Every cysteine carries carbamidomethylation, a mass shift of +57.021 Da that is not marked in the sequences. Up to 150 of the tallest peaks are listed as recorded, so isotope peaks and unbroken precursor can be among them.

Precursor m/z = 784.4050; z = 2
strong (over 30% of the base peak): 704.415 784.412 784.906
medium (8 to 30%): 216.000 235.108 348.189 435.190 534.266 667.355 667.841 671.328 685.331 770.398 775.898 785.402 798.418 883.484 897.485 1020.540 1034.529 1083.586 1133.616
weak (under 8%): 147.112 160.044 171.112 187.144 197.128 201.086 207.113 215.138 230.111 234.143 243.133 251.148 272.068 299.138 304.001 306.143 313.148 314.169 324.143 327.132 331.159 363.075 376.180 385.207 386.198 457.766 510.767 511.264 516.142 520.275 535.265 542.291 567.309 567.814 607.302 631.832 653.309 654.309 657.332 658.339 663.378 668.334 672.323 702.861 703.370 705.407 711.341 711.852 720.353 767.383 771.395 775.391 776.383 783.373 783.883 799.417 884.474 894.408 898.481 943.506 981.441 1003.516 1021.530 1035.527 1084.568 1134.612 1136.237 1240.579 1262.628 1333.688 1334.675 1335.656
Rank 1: YAAELHLVHWNSK
How sure: firm
Modified residues: none; Calculated mass: 1566.7943 Da; Mass error: +0.7 ppm; Intensity explained: 45%; Cleavages seen: 12 of 12; From protein: Carbonic anhydrase 3 (CA3, Q3SZX4); Organism: Bos taurus; Order not shown by the fragments: none
Fragment ions: 147.112 -> y1+ | 201.086 -> internal AE | 207.113 -> a2+ | 215.138 -> internal EL-CO | 234.143 -> y2+ | 235.108 -> b2+ | 243.133 -> internal EL | 251.148 -> internal LH | 306.143 -> b3+ | 314.169 -> internal AEL | 324.143 -> internal HW | 331.159 -> y3-NH3+ | 348.189 -> y3+ | 385.207 -> internal AAEL | 435.190 -> b4+ | 510.767 -> y8++ | 511.264 -> y8++ M+1 | 534.266 -> y4+ | 535.265 -> y4+ M+1 | 567.309 -> y9++ | 567.814 -> y9++ M+1 | 631.832 -> y10++ | 653.309 -> y5-H2O+ | 654.309 -> y5-NH3+ | 657.332 -> a6+ | 658.339 -> y11-H2O++ | 667.355 -> y11++ | 667.841 -> b11++ | 671.328 -> y5+ | 685.331 -> b6+ | 702.861 -> y12++ | 711.341 -> b12++ | 770.398 -> y6+ | 771.395 -> y6+ M+1 | 775.391 -> precursor-H2O++ | 775.898 -> precursor-NH3++ | 798.418 -> b7+ | 799.417 -> b7+ M+1 | 883.484 -> y7+ | 897.485 -> b8+ | 898.481 -> b8+ M+1 | 1003.516 -> y8-NH3+ | 1020.540 -> y8+ | 1034.529 -> b9+ | 1035.527 -> b9+ M+1 | 1133.616 -> y9+ | 1134.612 -> y9+ M+1 | 1333.688 -> y11+ | 1334.675 -> b11+

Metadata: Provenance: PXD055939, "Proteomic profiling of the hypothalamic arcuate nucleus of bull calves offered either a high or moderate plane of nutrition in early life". Species sampled: Bos taurus. Sample details: material: hypothalamic arcuate nucleus. The protease here was trypsin. Fragmentation was carried out by HCD, with Q Exactive HF as the instrument.